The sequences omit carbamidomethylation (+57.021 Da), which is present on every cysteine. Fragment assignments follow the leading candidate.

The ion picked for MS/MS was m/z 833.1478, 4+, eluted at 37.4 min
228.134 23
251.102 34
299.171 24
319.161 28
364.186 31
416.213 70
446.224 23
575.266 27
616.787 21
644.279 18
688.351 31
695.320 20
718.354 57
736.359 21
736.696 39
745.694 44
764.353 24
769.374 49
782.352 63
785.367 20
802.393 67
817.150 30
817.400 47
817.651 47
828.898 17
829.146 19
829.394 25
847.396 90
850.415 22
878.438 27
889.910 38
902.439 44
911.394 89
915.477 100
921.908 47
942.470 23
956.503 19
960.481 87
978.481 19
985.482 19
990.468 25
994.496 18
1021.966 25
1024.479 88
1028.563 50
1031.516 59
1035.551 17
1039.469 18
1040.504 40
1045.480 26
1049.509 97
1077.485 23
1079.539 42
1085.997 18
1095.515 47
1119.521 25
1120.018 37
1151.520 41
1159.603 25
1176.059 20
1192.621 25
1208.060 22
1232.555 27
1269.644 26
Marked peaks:
695.32	y5+
782.35	y6+
911.39	y7+
1024.48	y8+
1095.52	y9+
616.79	y10++
921.91	y15++
1021.97	y17++
1086.00	y18++
1151.52	y19++
1208.06	y20++
446.22	b4+
575.27	b5+
688.35	b6+
802.39	b7+
915.48	b8+
1028.56	b9+
1159.60	b10+
985.48	b17++
1049.51	b18++
745.69	b19+++
769.37	b20+++
718.35	y6-CH4SO+
847.40	y7-CH4SO+
960.48	y8-CH4SO+
1031.52	y9-CH4SO+
889.91	y15-CH4SO++
1119.52	y19-CH4SO++
1176.06	y20-CH4SO++
299.17	b3-H2O+
785.37	b7-NH3+
1269.64	b11-H2O+
1040.50	b18-H2O++
817.15	precursor-CH4SO++++
828.90	precursor-NH3++++
228.13	int(IN)
817.40	precursor-CH4SO++++ 13C
817.65	precursor-CH4SO++++ 13C2
829.15	precursor-NH3++++ 13C
829.39	precursor-NH3++++ 13C2
1120.02	y19-CH4SO++ 13C
Peptide matches:
1) KSTEEINILMQSIHEESQHAIESMEIM(+15.99)R	50%
2) KSTEEINILMQSIHEESQHAIESM(+15.99)EIMR	45%
Same sequence; the site is what is uncertain.
From protein: Methyl-accepting chemotaxis sensory transducer (Cthe_3156, A3DK72)
Protein positions: 282-309
Taxon: Acetivibrio thermocellus

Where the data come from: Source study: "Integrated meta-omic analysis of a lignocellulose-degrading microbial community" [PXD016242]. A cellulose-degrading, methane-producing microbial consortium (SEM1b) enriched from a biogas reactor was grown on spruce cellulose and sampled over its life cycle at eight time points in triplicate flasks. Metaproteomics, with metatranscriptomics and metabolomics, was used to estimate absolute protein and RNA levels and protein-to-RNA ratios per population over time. The digesting enzyme was trypsin. Instrument used: Q Exactive. Fragmentation used: HCD.